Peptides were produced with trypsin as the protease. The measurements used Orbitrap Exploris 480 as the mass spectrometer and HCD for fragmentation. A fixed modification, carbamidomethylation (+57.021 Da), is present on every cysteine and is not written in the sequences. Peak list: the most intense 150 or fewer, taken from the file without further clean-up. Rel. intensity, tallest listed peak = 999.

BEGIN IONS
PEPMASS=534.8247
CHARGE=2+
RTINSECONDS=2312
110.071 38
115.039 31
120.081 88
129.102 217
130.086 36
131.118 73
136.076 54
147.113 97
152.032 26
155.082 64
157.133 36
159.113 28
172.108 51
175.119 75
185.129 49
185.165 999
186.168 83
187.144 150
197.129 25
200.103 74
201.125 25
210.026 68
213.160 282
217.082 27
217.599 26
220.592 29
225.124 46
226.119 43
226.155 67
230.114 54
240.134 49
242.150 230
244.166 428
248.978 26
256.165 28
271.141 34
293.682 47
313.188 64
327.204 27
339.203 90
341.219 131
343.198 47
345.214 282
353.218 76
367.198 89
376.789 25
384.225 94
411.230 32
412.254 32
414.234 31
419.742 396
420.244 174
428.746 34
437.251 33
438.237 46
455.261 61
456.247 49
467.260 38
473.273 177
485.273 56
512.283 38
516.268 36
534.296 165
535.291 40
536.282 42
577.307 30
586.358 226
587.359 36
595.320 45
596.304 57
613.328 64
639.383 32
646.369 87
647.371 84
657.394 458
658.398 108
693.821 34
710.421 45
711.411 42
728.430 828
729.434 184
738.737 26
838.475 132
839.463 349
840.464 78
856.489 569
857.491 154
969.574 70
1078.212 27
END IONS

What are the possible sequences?
VLQAALQTPK
Conf.: confident, 99%

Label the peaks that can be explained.
y1-H2O 129.10
y1-NH3 130.09
y1 147.11
internal AL-CO 157.13
internal QA-CO 172.11
internal AL 185.13
a2 185.17
a2 iso1 186.17
internal QA 200.10
b2 213.16
y2-H2O 226.16
internal QT 230.11
internal LQ 242.15
y2 244.17
internal AAL 256.17
internal QAA 271.14
y5 2+ 293.68
internal LQA 313.19
y3-H2O 327.20
b3 341.22
internal LQT 343.20
y3 345.21
internal LQAA 384.23
b4 412.25
internal ALQT 414.23
y8-H2O 2+ 419.74
y8-H2O 2+ iso1 420.24
y8 2+ 428.75
y4-H2O 455.26
y4-NH3 456.25
y4 473.27
y5 586.36
y5 iso1 587.36
y6-H2O 639.38
y6 657.39
y6 iso1 658.40
y7-H2O 710.42
y7-NH3 711.41
y7 728.43
y7 iso1 729.43
y8-H2O 838.48
y8-NH3 839.46
y8-NH3 iso1 840.46
y8 856.49
y8 iso1 857.49
y9 969.57

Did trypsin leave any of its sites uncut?
Missed cleavages: none.

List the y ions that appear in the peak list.
y1, y2, y3, y4, y5, y6, y7, y8 and y9.